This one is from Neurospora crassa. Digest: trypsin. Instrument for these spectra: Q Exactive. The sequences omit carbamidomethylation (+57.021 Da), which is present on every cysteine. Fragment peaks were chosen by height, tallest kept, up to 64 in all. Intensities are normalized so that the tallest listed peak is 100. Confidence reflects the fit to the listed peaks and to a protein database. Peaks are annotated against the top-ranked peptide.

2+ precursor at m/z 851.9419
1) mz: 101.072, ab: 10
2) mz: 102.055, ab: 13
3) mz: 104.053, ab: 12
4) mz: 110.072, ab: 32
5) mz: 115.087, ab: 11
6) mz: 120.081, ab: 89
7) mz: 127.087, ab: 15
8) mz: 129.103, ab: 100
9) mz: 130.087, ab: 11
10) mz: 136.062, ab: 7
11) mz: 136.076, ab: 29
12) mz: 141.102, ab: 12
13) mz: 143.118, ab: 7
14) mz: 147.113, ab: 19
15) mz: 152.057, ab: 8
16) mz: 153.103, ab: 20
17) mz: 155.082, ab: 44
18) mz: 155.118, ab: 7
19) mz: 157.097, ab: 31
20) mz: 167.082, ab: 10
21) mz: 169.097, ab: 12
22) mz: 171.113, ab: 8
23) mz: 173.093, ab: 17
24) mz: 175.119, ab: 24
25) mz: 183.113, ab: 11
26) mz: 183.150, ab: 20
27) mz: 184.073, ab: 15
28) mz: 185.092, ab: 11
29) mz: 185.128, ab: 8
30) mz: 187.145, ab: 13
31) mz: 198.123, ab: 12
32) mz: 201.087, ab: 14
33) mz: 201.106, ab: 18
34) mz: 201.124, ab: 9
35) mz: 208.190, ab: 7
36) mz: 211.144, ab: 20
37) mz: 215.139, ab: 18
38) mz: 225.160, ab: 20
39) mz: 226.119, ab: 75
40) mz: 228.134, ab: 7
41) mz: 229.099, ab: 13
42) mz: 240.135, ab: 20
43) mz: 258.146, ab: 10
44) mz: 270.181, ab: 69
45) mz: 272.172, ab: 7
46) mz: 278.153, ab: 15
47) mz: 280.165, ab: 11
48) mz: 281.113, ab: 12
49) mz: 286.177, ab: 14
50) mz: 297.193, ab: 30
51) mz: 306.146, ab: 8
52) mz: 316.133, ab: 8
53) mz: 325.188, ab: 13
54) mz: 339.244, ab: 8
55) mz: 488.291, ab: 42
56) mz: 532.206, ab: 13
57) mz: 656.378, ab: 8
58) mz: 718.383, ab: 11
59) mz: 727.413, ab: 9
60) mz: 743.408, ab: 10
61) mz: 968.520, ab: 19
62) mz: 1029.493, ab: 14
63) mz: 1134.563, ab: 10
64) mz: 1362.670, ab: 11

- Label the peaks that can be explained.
  y1 (147.113) | y2 (278.153) | y4 (488.291) | y6 (718.383) | y10 (1134.563) | y12 (1362.670) | b2 (157.097) | b3 (270.181) | y1-NH3 (130.087) | a2 (129.103) | int. PMS (316.133) | int. PMSTD (532.206) | immonium E (102.055) | immonium M (104.053)

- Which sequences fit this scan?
  GVLAPMSTDITEPLMK 99%

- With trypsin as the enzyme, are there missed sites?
  No missed cleavages.

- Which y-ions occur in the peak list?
  y1, y2, y4, y6, y10 and y12.

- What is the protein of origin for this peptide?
  Saccharopine dehydrogenase [NADP(+), L-glutamate-forming] (NCU03748, F5HDY3), residues 417 to 432.

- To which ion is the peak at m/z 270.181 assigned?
  The annotation at m/z 270.181 is b3, which stands for the first 3 residues (GVL), charge 1+.